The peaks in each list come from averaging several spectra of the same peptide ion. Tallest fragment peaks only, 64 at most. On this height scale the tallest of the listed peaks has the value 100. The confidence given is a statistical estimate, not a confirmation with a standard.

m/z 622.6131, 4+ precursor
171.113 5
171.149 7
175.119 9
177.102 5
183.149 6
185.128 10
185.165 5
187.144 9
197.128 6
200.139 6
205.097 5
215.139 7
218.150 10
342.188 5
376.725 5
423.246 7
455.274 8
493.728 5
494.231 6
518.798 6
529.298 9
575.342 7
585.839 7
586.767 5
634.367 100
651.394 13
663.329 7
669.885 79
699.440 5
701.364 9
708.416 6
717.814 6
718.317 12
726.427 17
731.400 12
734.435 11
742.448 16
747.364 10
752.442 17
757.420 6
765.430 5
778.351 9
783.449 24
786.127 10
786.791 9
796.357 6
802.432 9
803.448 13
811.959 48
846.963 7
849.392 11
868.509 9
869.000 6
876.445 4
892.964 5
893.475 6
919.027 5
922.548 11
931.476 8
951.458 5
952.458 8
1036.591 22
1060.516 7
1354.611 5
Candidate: GQRIPVTLGNIAPLSLRPFQPGR - 0.99
Mods: none
Theoretical neutral mass: 2486.4234 Da
Bond coverage: 12 of 22
Protein: Uncharacterized protein YjjU (yjjU, P39407)
Labelled peaks:
ion	m/z
internal-LG	171.113
y1+	175.119
internal-IA	185.128
internal-TL-CO	187.144
internal-PV	197.128
internal-TL	215.139
b3+	342.188
b7++	376.725
y11+++	423.246
b4+	455.274
b10++	518.798
y9++	529.298
b11++	575.342
y10++	585.839
y11++	634.367
b6+	651.394
y12++	669.885
y13++	726.427
b7-H2O+	734.435
b7+	752.442
y14++	783.449
y15-NH3++	803.448
y15++	811.959
y16++	868.509
y16++ 13C	869.000
y17++	919.027
b9+	922.548
b10+	1036.591

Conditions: The biological source of the sample is Escherichia coli. The fragments were produced by HCD.